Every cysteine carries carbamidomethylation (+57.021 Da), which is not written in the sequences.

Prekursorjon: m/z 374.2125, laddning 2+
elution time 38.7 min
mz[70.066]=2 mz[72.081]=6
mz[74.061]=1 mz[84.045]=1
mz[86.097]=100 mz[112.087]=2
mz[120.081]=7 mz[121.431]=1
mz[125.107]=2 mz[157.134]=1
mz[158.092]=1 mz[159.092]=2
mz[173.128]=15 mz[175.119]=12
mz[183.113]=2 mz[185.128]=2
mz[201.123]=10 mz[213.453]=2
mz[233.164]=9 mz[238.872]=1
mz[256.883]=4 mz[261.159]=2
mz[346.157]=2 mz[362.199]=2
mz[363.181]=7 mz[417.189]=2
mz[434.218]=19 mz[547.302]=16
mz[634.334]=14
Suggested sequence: LSLAGMR, 95%
Modifications: none | Monoisotopic mass: 746.4109 Da | Precursor error: -0.6 ppm | Intensity explained: 83% | Bonds covered: 5 of 6 | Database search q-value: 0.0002 | Observed mass: 746.410 Da | Order taken from the database: G5-M6
Interpreted peaks:
mz[70.066]=2 [unknown] mz[72.081]=6 [unknown]
mz[74.061]=1 [unknown] mz[84.045]=1 [unknown]
mz[86.097]=100 [immonium L/I] mz[112.087]=2 [immonium R-NH3]
mz[120.081]=7 [unknown] mz[121.431]=1 [unknown]
mz[125.107]=2 [unknown] mz[157.134]=1 [int(LA-CO)]
mz[158.092]=1 [y1-NH3] mz[159.092]=2 [unknown]
mz[173.128]=15 [a2] mz[175.119]=12 [y1]
mz[183.113]=2 [b2-H2O] mz[185.128]=2 [int(LA)]
mz[201.123]=10 [b2] mz[213.453]=2 [unknown]
mz[233.164]=9 [unknown] mz[238.872]=1 [unknown]
mz[256.883]=4 [unknown] mz[261.159]=2 [unknown]
mz[346.157]=2 [y3-NH3] mz[362.199]=2 [unknown]
mz[363.181]=7 [y3] mz[417.189]=2 [y4-NH3]
mz[434.218]=19 [y4] mz[547.302]=16 [y5]
mz[634.334]=14 [y6]

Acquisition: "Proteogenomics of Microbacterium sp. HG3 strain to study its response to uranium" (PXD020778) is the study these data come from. Taxon: Microbacterium sp. The sample: strain: HG3. The protein sample was treated with trypsin for digestion. The data come from Q Exactive HF.